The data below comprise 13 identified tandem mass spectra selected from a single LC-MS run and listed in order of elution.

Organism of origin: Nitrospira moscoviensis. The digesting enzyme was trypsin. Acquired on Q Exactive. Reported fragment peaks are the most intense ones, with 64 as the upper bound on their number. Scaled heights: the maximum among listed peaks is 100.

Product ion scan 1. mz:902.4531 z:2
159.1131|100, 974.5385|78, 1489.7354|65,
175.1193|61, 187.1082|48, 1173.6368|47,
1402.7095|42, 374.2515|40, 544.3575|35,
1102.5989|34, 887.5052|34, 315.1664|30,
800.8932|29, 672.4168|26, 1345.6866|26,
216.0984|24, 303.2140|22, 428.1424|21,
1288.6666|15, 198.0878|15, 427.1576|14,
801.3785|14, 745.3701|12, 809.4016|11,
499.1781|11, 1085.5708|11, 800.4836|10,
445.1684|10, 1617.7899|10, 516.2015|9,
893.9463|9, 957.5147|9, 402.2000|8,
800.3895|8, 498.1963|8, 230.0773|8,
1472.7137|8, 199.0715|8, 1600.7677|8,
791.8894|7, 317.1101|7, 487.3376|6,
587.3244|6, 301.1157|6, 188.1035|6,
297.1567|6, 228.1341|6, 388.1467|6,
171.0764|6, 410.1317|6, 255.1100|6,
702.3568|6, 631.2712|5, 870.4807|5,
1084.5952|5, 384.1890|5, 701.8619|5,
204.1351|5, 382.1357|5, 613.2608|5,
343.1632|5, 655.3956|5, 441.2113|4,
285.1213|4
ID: SVQSGGDAQSSQQGLAKR (confidence 99%)
Interpreted peaks:
ion	m/z
a2	159.1131
y1	175.1193
b2	187.1082
int QS-CO	188.1035
int QS-H2O	198.0878
int QS	216.0984
int VQ	228.1341
int GGD	230.0773
b3-H2O	297.1567
int GGDA	301.1157
y2	303.2140
b3	315.1664
int SGGD	317.1101
y3	374.2515
b4-H2O	384.1890
b4	402.2000
b5-H2O	441.2113
y4	487.3376
y5	544.3575
y11++	587.3244
b7-H2O	613.2608
b7	631.2712
y6-NH3	655.3956
y6	672.4168
y14++	701.8619
y15++	745.3701
y16-H2O++	800.3895
y7	800.4836
y16-NH3++	800.8932
y16++	809.4016
y8-NH3	870.4807
y8	887.5052
prec-NH3++	893.9463
y9-NH3	957.5147
y9	974.5385
y10-H2O	1084.5952
y10-NH3	1085.5708
y10	1102.5989
y11	1173.6368
y12	1288.6666
y13	1345.6866
y14	1402.7095
y15-NH3	1472.7137
y15	1489.7354
y16-NH3	1600.7677
y16	1617.7899

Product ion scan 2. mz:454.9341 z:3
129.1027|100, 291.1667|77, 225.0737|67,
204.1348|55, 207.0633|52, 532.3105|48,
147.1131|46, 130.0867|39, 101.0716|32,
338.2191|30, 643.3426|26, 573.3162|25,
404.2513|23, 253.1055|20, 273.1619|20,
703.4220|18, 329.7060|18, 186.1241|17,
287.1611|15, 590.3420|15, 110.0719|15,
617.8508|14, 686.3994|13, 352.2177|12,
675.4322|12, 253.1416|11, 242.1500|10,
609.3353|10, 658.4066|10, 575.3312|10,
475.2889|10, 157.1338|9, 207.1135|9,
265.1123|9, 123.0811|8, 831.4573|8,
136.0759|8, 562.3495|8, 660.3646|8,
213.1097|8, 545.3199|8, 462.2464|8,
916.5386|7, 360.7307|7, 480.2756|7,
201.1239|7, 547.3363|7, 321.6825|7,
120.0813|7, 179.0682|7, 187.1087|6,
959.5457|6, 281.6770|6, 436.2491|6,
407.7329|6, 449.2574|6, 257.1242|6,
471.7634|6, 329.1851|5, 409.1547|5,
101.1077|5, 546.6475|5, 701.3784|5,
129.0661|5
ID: KYRAALQGALSGK (confidence 99%)
Interpreted peaks:
ion	m/z
imm(Q)	101.0716
a1	101.1077
int GA	129.0661
y1-H2O	129.1027
y1-NH3	130.0867
imm(Y)	136.0759
y1	147.1131
y2-H2O	186.1241
y2-NH3	187.1087
int LS	201.1239
y2	204.1348
int LQ	242.1500
int QGA	257.1242
b5-NH3++	287.1611
y3	291.1667
y7-H2O++	321.6825
int GALS	329.1851
b6++	352.2177
y4	404.2513
b7-NH3++	407.7329
prec-NH3+++	449.2574
int YRAA	462.2464
b9-NH3++	471.7634
y5	475.2889
b9++	480.2756
y6	532.3105
a5	562.3495
b5-NH3	573.3162
b5	590.3420
y12-NH3++	609.3353
y12++	617.8508
y7-NH3	643.3426
y7	660.3646
a6	675.4322
b6-NH3	686.3994
b6	703.4220
b9	959.5457

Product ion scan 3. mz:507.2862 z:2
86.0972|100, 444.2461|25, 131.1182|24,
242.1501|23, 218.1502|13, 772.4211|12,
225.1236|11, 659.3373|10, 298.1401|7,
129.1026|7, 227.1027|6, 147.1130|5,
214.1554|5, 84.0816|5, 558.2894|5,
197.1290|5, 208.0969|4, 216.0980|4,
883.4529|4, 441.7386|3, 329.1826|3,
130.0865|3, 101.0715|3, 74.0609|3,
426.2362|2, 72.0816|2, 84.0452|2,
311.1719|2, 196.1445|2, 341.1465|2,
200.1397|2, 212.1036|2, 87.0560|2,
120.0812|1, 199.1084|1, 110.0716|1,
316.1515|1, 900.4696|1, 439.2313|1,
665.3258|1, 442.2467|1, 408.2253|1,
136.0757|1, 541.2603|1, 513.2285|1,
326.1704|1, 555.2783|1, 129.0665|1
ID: IQITNPEAK (confidence 99%)
Interpreted peaks:
ion	m/z
imm(T)	74.0609
imm(E-H2O)	84.0452
imm(K-NH3)	84.0816
imm(L/I)	86.0972
imm(N)	87.0560
imm(Q)	101.0715
y1-H2O	129.1026
y1-NH3	130.0865
y1	147.1130
int PE-CO	199.1084
y2-H2O	200.1397
int NP	212.1036
a2	214.1554
int TN	216.0980
y2	218.1502
b2-NH3	225.1236
int PE	227.1027
b2	242.1501
int PEA	298.1401
y3-H2O	329.1826
int NPE	341.1465
y4-H2O	426.2362
y8-H2O++	441.7386
y4	444.2461
y5-NH3	541.2603
y5	558.2894
y6	659.3373
y7	772.4211
y8-NH3	883.4529

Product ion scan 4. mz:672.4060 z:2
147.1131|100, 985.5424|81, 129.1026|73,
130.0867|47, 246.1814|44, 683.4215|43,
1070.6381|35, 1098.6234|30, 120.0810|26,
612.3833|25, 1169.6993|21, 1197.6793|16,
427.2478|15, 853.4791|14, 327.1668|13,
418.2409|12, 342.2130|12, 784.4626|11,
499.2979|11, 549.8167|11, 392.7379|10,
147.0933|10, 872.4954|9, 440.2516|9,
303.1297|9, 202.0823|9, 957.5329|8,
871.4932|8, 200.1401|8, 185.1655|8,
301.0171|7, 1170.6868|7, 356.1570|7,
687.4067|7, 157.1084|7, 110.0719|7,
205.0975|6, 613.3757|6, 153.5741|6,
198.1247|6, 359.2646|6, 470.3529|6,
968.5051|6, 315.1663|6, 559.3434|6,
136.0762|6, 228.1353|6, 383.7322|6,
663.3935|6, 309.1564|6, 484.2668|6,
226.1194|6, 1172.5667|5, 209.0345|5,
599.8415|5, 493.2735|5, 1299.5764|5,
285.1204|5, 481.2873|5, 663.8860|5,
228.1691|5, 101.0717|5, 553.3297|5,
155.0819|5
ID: RVAATIATSNLVK (confidence 99%)
Interpreted peaks:
ion	m/z
y1-H2O	129.1026
y1-NH3	130.0867
y1	147.1131
int NL-CO	200.1401
int SN	202.0823
int NL	228.1353
y2-H2O	228.1691
y2	246.1814
int TSN-H2O	285.1204
int TSN	303.1297
int SNL	315.1663
b7++	342.2130
y3	359.2646
b8-H2O++	383.7322
b8++	392.7379
b9-H2O++	427.2478
b5-H2O	481.2873
b10-H2O++	484.2668
b10++	493.2735
b5	499.2979
b11++	549.8167
b6	612.3833
prec-H2O++	663.3935
prec-NH3++	663.8860
b7	683.4215
b8	784.4626
b9-H2O	853.4791
b9	871.4932
b10-NH3	968.5051
b10	985.5424
b11	1098.6234
y12-H2O	1169.6993
y12-NH3	1170.6868
b12	1197.6793

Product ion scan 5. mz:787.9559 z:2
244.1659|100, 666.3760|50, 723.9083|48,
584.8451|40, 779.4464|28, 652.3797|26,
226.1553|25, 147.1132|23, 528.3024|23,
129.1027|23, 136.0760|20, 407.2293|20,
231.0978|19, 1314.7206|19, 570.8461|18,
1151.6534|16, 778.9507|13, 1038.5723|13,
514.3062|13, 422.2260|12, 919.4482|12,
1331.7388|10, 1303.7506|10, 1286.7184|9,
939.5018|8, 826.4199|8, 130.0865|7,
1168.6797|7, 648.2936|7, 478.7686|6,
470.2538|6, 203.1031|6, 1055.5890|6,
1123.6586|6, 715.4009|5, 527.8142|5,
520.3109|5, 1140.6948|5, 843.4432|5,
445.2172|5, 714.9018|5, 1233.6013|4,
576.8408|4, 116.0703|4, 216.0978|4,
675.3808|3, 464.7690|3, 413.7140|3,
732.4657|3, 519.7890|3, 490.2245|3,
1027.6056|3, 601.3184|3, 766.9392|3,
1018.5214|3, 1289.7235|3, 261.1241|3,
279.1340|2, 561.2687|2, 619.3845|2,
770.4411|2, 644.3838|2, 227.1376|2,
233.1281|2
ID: SSNRRIEIVLYPK (confidence 99%)
Interpreted peaks:
ion	m/z
y1-H2O	129.1027
y1-NH3	130.0865
imm(Y)	136.0760
y1	147.1132
y2-H2O	226.1553
y2-NH3	227.1376
int YP-CO	233.1281
y2	244.1659
int YP	261.1241
y3	407.2293
b7-NH3++	413.7140
b7++	422.2260
b4	445.2172
b8-NH3++	470.2538
b8++	478.7686
b9-NH3++	519.7890
y4	520.3109
b9++	528.3024
b10++	584.8451
b5	601.3184
y5	619.3845
b11++	666.3760
b12++	714.9018
b12++ isotope	715.4009
y6	732.4657
prec-H2O++	778.9507
prec-NH3++	779.4464
b7-NH3	826.4199
b7	843.4432
b8-NH3	939.5018
a9	1027.6056
b9-NH3	1038.5723
b9	1055.5890
b10-NH3	1151.6534
b10	1168.6797
a11	1303.7506
b11-NH3	1314.7206
b11	1331.7388
Probable co-eluting peptide: TEISQVGTISANNDK [z=2] - b2 231.0978, y4 490.2245, y6 648.2936, y9 919.4482, y10 1018.5214, y12 1233.6013

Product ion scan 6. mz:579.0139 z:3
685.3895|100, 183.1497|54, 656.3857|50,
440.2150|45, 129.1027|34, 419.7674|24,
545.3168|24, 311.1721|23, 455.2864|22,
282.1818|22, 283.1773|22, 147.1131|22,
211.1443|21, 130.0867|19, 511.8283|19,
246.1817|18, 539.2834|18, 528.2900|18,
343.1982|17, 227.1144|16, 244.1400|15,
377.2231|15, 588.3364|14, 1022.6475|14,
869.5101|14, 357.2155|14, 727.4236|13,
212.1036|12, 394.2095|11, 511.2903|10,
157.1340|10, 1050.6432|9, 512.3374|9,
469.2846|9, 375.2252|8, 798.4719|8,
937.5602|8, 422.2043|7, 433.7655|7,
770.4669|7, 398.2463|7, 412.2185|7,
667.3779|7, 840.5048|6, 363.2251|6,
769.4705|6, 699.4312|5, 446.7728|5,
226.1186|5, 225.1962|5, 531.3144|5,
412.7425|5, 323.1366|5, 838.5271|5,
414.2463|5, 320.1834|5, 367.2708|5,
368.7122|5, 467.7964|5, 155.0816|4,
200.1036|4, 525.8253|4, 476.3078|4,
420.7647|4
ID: SRIGNKPIAIPGGVEVK (confidence 99%)
Interpreted peaks:
ion	m/z
y1-H2O	129.1027
y1-NH3	130.0867
y1	147.1131
int PG	155.0816
int PI-CO	183.1497
int PI	211.1443
int PGG	212.1036
b2-NH3	227.1144
b2	244.1400
y2	246.1817
int PIA	282.1818
int PGGV	311.1721
b6-NH3++	320.1834
y7++	343.1982
y3-H2O	357.2155
b7-NH3++	368.7122
y3	375.2252
b7++	377.2231
b4	414.2463
b8++	433.7655
int PGGVE	440.2150
b9++	469.2846
b10++	525.8253
b5	528.2900
y5	531.3144
int PGGVEV	539.2834
y6	588.3364
b6	656.3857
y7-H2O	667.3779
y7	685.3895
y8	798.4719
y9	869.5101
b9	937.5602
a10	1022.6475
b10	1050.6432

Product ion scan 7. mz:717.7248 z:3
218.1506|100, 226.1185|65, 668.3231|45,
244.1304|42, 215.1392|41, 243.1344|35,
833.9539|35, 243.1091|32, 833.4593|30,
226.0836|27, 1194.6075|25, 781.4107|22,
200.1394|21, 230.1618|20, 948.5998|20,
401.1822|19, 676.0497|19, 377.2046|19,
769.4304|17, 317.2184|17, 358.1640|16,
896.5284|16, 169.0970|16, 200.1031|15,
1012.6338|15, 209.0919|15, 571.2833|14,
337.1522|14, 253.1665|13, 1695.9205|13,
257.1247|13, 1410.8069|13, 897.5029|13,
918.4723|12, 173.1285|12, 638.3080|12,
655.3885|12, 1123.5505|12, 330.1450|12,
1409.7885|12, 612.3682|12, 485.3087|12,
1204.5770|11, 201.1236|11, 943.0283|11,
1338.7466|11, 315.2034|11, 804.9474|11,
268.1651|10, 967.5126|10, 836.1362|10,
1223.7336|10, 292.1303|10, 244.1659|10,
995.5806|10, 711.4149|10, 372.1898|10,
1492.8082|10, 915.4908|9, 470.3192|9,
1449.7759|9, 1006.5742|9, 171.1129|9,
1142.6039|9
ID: IEDKGAQADQFPRPLPAVAK (confidence 99%)
Interpreted peaks:
ion	m/z
y2-H2O	200.1394
y2-NH3	201.1236
a2	215.1392
y2	218.1506
b2	243.1344
int GAQ	257.1247
int PAV	268.1651
y3	317.2184
b3	358.1640
int DKGA	372.1898
y5	485.3087
y11++	612.3682
y14++	769.4304
y15++	804.9474
y16++	833.4593
y16++ isotope	833.9539
y17++	897.5029
y9	948.5998
b18++	967.5126
y11	1223.7336
y12	1338.7466
y13	1409.7885

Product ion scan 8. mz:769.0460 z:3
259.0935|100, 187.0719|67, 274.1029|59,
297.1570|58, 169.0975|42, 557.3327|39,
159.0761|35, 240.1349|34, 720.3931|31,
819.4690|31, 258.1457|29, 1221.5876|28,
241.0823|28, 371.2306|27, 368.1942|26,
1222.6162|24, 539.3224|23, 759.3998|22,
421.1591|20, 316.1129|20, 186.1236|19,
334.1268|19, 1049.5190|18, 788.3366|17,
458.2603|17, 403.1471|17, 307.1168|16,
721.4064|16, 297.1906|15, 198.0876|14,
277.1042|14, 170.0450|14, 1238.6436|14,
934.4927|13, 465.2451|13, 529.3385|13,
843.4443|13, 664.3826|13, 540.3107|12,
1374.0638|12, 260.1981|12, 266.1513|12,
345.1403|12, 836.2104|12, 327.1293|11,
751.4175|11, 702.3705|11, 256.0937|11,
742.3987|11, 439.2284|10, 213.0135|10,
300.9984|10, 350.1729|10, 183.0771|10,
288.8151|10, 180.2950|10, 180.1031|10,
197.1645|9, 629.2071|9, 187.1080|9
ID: KELSVYVDDTAKPAPAQASGEE (confidence 99%)
Interpreted peaks:
ion	m/z
int AS	159.0761
int PA	169.0975
int GE	187.0719
int SV	187.1080
b2-H2O	240.1349
int SGE-H2O	256.0937
b2	258.1457
y2-H2O	259.0935
int PAP	266.1513
int SGE	274.1029
y2	277.1042
int PAQ	297.1570
int AKP	297.1906
y3-H2O	316.1129
y3	334.1268
int ASGE	345.1403
int SVY	350.1729
int APAQ	368.1942
b3	371.2306
y4-H2O	403.1471
y4	421.1591
b4	458.2603
int PAPAQ	465.2451
a5	529.3385
b5-H2O	539.3224
b5-NH3	540.3107
b5	557.3327
b6	720.3931
b14++	759.3998
y8	788.3366
b7	819.4690
b16++	843.4443
b8	934.4927
b9	1049.5190

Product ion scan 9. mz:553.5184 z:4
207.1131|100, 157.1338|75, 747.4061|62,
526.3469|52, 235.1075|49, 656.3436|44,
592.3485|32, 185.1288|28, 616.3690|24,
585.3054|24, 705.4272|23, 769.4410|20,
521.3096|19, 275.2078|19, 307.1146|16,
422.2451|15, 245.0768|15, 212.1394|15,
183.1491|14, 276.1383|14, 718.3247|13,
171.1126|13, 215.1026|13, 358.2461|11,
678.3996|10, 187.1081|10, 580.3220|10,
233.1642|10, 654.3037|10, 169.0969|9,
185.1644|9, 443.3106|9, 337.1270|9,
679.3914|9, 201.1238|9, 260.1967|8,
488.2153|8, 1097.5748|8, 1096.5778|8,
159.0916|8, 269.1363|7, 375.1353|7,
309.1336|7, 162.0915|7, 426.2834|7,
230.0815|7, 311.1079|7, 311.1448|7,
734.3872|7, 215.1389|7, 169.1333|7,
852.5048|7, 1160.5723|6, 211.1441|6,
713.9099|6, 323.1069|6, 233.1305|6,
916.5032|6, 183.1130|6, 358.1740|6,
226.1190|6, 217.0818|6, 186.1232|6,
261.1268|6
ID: YAVDNKM(ox)NVDEFLAYM(ox)KK (confidence 90%)
Interpreted peaks:
ion	m/z
a2	207.1131
b2	235.1075
y2	275.2078
int DNK	358.1740
y3-CH4SO	358.2461
y3	422.2451
y4-CH4SO	521.3096
y4	585.3054
y5-CH4SO	592.3485
y5	656.3436
y6-CH4SO	705.4272
y6	769.4410
y7-CH4SO	852.5048
y7	916.5032
y9	1160.5723

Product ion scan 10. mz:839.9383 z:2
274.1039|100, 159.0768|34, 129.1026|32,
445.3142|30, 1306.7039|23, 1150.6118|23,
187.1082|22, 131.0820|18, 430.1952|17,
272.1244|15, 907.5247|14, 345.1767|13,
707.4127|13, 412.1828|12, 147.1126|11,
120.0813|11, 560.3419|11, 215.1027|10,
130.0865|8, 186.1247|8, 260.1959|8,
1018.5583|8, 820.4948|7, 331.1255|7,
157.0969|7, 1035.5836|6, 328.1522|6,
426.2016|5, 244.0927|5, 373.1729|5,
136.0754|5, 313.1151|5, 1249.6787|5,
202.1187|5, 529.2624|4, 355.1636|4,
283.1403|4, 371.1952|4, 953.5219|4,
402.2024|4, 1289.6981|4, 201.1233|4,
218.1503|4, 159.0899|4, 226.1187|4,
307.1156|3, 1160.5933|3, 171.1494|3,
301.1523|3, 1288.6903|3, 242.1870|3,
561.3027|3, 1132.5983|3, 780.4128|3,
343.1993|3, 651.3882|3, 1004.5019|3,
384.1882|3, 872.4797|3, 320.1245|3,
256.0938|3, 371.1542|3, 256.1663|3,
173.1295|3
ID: SADVGVDQSLFDGKLK (confidence 99%)
Interpreted peaks:
ion	m/z
imm(F)	120.0813
y1-H2O	129.1026
y1-NH3	130.0865
a2	131.0820
y1	147.1126
int VG	157.0969
b2	159.0768
int SL-CO	173.1295
int GK	186.1247
int DV-CO	187.1082
int SL	201.1233
int DV	215.1027
y2-H2O	242.1870
int DQ	244.0927
b3-H2O	256.0938
int VGV	256.1663
y2	260.1959
int DVG	272.1244
b3	274.1039
int DGK	301.1523
int DQS-H2O	313.1151
int FDG	320.1245
int DQS	331.1255
a4	345.1767
b4-H2O	355.1636
int DVGV	371.1952
b4	373.1729
a5	402.2024
b5-H2O	412.1828
b5	430.1952
y4	445.3142
b6	529.2624
y5	560.3419
y6	707.4127
y7	820.4948
y8	907.5247
y9-NH3	1018.5583
y9	1035.5836
y10-H2O	1132.5983
y10	1150.6118
y11	1249.6787
y12-H2O	1288.6903
y12-H2O isotope	1289.6981
y12	1306.7039

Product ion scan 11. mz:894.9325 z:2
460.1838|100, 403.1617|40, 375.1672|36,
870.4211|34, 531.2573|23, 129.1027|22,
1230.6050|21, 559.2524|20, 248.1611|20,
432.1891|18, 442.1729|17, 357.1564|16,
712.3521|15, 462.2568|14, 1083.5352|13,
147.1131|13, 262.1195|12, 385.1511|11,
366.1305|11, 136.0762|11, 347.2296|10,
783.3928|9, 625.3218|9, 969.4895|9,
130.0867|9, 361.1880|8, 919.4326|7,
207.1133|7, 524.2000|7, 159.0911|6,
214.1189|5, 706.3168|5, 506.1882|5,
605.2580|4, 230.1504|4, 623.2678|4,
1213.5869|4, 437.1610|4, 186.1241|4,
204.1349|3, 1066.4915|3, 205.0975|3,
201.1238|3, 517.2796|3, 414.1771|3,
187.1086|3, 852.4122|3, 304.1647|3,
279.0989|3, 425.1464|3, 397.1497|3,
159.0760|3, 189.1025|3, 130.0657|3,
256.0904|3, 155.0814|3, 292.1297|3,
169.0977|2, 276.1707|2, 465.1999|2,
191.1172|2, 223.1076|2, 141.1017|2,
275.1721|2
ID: (pyro)-QGSFGVFNVSASYDVTK (confidence 99%)
Interpreted peaks:
ion	m/z
y1-H2O	129.1027
y1-NH3	130.0867
imm(Y)	136.0762
y1	147.1131
int SA	159.0760
int VS-H2O	169.0977
int NV-CO	186.1241
int VS	187.1086
int VT	201.1238
int FG	205.0975
int NV	214.1189
y2-H2O	230.1504
y2	248.1611
b3	256.0904
int FN	262.1195
int YD	279.0989
int GSF	292.1297
int FGV	304.1647
y3	347.2296
int VFN	361.1880
int SYD	366.1305
a4	375.1672
b4-H2O	385.1511
b4	403.1617
a5	432.1891
b5-H2O	442.1729
b5	460.1838
y4	462.2568
int SYDV	465.1999
a6	531.2573
b6	559.2524
y5	625.3218
b7	706.3168
y6	712.3521
y7	783.3928
y8-H2O	852.4122
y8	870.4211
b9	919.4326
y9	969.4895
y10	1083.5352
y11-NH3	1213.5869
y11	1230.6050

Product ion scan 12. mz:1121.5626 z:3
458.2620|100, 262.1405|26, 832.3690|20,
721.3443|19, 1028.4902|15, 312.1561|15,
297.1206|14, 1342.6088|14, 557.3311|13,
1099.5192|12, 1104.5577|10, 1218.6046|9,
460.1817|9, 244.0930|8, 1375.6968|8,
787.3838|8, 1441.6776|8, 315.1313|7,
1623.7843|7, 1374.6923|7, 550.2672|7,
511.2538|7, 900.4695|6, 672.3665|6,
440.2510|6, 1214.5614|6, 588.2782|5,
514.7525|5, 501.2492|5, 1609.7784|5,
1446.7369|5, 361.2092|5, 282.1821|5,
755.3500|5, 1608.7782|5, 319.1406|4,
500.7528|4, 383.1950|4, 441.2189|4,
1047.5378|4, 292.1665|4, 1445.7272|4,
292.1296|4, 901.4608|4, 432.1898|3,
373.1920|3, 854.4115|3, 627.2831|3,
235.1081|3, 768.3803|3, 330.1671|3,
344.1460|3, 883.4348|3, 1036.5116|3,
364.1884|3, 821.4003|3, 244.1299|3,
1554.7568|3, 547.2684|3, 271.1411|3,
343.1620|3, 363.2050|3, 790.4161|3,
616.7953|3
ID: (pyro)-QGQYKPM(ox)PVADQVLSIYAGVNGFLDDVPVDK (confidence 99%)
Interpreted peaks:
ion	m/z
int YA	235.1081
int DQ	244.0930
y2-H2O	244.1299
y2	262.1405
int GVN	271.1411
int QY	292.1296
int YK	292.1665
b3	297.1206
int DVP	312.1561
int ADQ	315.1313
int NGF	319.1406
int DQV	343.1620
int LDD	344.1460
y3	361.2092
int SIY	364.1884
int KPM(ox)	373.1920
int PVAD	383.1950
a4	432.1898
y4-H2O	440.2510
int PM(ox)PV	441.2189
y4	458.2620
b4	460.1817
int PVADQ	511.2538
b9++	514.7525
b10++	550.2672
y5	557.3311
b5	588.2782
int PM(ox)PVAD	627.2831
b13++	721.3443
y7	787.3838
b15++	821.4003
b7	832.3690
y8-NH3	883.4348
y8	900.4695
b9	1028.4902
y9	1047.5378
b10	1099.5192
y10	1104.5577
b11	1214.5614
y11	1218.6046
b12	1342.6088
y13	1374.6923
y13 isotope	1375.6968
b13	1441.6776
y14	1445.7272
y14 isotope	1446.7369
b14	1554.7568
y15	1608.7782
y15 isotope	1609.7784
b15-H2O	1623.7843

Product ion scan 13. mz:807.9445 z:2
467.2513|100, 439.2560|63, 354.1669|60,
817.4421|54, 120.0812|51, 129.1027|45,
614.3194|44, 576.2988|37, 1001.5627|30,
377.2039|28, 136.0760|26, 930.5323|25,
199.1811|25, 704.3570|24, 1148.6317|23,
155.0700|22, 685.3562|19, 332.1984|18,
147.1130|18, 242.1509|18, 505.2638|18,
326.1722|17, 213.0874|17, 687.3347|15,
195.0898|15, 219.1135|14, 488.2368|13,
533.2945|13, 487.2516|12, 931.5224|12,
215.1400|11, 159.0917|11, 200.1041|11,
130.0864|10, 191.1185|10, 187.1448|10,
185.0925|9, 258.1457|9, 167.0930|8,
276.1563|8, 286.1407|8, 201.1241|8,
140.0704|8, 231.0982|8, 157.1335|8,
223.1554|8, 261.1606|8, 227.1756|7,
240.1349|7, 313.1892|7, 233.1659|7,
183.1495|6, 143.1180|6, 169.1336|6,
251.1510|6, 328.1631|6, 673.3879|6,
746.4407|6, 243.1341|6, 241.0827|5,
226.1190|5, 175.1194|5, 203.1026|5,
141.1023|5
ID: (pyro)-QELIFAILQAQTEK (confidence 99%)
Interpreted peaks:
ion	m/z
imm(F)	120.0812
y1-H2O	129.1027
y1-NH3	130.0864
y1	147.1130
int FA-CO	191.1185
int LI-CO	199.1811
int QA	200.1041
int TE-CO	203.1026
a2	213.0874
int EL-CO	215.1400
int FA	219.1135
int LI	227.1756
int TE	231.0982
int IF-CO	233.1659
b2	241.0827
int LQ	242.1509
int EL	243.1341
y2-H2O	258.1457
int IF	261.1606
y2	276.1563
int LQA	313.1892
a3	326.1722
int QAQ	328.1631
int IFA	332.1984
b3	354.1669
y3	377.2039
a4	439.2560
b4	467.2513
y4-H2O	487.2516
y4-NH3	488.2368
y4	505.2638
y5	576.2988
b5	614.3194
b6	685.3562
y6-NH3	687.3347
y6	704.3570
y7	817.4421
y8	930.5323
y9	1001.5627
y10	1148.6317